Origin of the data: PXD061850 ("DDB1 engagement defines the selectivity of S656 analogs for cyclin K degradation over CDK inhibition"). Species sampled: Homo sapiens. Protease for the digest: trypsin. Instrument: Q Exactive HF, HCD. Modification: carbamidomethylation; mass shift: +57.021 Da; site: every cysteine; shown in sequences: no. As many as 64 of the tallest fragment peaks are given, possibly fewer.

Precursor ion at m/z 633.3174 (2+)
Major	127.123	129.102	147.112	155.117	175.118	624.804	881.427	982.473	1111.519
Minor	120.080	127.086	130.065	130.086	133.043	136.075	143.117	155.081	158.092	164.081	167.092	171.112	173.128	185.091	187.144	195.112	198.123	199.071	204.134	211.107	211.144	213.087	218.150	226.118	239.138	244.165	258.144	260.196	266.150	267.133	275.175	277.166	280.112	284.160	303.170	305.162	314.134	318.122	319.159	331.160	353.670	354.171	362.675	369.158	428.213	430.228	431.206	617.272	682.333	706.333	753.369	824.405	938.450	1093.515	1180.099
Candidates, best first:
* [+26.0157]-KETGAASFLCR 90%
Monoisotopic mass: 1264.6234 Da; Mass error: -2.5 ppm; Bonds covered: 7 of 10; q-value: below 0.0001; From protein: Tripeptidyl-peptidase 2 (TPP2, P29144); Protein positions: 19-29; Observed mass: 1264.620 Da; Residues whose order the peaks leave open: S7-C10
Interpreted peaks: y9 (982.473), b1 (155.117), y10 (1111.519), precursor-NH3++ (624.804), a1 (127.123), y1 (175.118), y8 (881.427), y2-NH3 (318.122), imm(F) (120.080), y5 (682.333), y6 (753.369), b2 (284.160), y7 (824.405), imm(C(cam)) (133.043), b2-H2O (266.150), y1-NH3 (158.092), y10-H2O (1093.515), y3-NH3 (431.206), b2-NH3 (267.133)